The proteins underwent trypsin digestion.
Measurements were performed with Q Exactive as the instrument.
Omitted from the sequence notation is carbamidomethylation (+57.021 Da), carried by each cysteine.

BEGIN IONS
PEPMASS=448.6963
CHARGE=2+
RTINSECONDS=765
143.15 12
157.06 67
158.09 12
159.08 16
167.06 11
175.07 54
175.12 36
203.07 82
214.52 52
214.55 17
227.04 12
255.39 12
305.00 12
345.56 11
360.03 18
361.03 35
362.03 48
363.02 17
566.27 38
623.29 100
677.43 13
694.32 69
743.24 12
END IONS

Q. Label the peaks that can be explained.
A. 175.12: y1, 566.27: y5, 623.29: y6, 694.32: y7, 203.07: b2, 158.09: y1-NH3, 175.07: a2

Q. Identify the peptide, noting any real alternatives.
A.
  SDAGGGNYR (0.99)

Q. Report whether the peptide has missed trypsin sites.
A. None present.